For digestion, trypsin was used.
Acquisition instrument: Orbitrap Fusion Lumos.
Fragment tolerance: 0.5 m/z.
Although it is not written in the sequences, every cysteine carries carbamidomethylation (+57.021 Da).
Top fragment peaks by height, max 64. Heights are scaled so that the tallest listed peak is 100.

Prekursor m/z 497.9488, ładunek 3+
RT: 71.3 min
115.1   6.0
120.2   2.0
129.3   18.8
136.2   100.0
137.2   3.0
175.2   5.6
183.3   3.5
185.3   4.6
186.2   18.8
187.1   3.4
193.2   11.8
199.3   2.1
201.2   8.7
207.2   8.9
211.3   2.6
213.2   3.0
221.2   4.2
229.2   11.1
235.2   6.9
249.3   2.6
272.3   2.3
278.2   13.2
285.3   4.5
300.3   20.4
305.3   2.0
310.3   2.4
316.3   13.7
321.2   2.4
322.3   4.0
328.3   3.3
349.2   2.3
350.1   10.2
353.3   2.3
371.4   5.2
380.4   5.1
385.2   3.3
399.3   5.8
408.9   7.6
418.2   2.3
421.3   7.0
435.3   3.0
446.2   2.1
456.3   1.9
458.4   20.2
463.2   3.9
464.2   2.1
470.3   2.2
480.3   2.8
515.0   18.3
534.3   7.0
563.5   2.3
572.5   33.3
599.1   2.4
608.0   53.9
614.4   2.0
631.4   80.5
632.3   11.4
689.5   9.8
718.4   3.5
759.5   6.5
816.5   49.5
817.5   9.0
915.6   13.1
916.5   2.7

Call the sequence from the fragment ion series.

The precursor has m/z 497.9488 and charge 3+, which gives a neutral mass of 1490.825 Da.

We read the y series from the C-terminus, starting from water plus a proton (19.018):
y2 322.3: +303.3 = possibly F + R, or M(+15.99) + R
y3 421.3: +99.0 = V
y4 534.3: +113.0 = L/I
y5 631.4: +97.1 = P
y6 759.5: +128.1 = K/Q
y7 816.5: +57.0 = G
y8 915.6: +99.1 = V
From the final y ion to the whole peptide (MH+): 576.2 = unidentified residues

We read the b series from the N-terminus, starting from a proton (1.007):
b ion 115.1: +114.1 = possibly N, or G + G
b ion 278.2: +163.1 = Y
b ion 349.2: +71.0 = A

From b 349.2, y 915.6 and the neutral mass: 228.0 = possibly D + L/I, or E + V, or M + P, or N + N

Putting the steps together: {114.1}YA{228.0}VG(K/Q)PLV{303.3}. This is not a full sequence. L is written for L/I.

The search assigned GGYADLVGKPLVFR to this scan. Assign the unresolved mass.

Gap 114.1 -> GG (114.043)
Gap 228.0 -> DL (228.111)
Gap 303.3 -> FR (303.170)
Total: 1490.825 Da calculated, 1490.825 Da from the precursor.

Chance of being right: 99%
Peak annotations: b2+ = 115.1, imm. F = 120.2, imm. Y = 136.2, b3+ = 278.2, y5++ = 316.3, y2+ = 322.3, b4+ = 349.2, y7++ = 408.9, y3+ = 421.3, b5-H2O+ = 446.2, y8++ = 458.4, y9++ = 515.0, y4+ = 534.3, y10++ = 572.5, y11++ = 608.0, y5-NH3+ = 614.4, y5+ = 631.4, y5+ M+1 = 632.3, y12++ = 689.5, y6+ = 759.5, y7+ = 816.5, y7+ M+1 = 817.5, y8+ = 915.6, y8+ M+1 = 916.5